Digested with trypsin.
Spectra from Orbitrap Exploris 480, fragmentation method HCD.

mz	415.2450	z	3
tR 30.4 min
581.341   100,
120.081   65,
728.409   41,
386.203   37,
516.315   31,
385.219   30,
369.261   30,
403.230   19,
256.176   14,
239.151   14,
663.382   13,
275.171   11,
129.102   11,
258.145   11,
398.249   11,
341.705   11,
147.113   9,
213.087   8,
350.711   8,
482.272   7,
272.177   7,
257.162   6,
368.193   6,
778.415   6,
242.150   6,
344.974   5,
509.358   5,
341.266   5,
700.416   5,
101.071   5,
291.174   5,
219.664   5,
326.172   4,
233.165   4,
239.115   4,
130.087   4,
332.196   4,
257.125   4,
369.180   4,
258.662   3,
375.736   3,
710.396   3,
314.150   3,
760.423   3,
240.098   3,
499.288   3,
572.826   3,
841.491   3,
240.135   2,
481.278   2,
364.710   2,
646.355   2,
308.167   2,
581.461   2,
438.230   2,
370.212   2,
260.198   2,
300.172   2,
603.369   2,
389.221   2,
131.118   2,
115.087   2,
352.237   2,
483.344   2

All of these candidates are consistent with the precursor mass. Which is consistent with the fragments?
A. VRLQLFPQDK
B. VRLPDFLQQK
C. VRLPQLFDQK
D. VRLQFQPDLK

Option: B; peptide: VRLPDFLQQK.

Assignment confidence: firm
Annotation: 101.071: immonium Q | 120.081: b(2)-NH3++ | 129.102: y(1)-H2O | 130.087: y(1)-NH3 | 147.113: y(1) | 213.087: internal PD | 239.151: b(2)-NH3 | 242.150: internal LQ | 256.176: b(2) | 257.125: internal QQ | 257.162: y(2)-H2O | 258.145: y(2)-NH3 | 258.662: y(4)++ | 275.171: y(2) | 291.174: b(5)++ | 326.172: internal LPD | 332.196: y(5)++ | 341.266: a(3) | 352.237: b(3)-NH3 | 364.710: b(6)++ | 369.261: b(3) | 385.219: y(3)-H2O | 386.203: y(3)-NH3 | 389.221: internal FLQ | 403.230: y(3) | 438.230: y(7)++ | 482.272: internal RLPD | 499.288: y(4)-NH3 | 516.315: y(4) | 572.826: y(9)++ | 581.341: b(5) | 646.355: y(5)-NH3 | 663.382: y(5) | 700.416: a(6) | 710.396: b(6)-H2O | 728.409: b(6) | 778.415: y(6) | 841.491: b(7)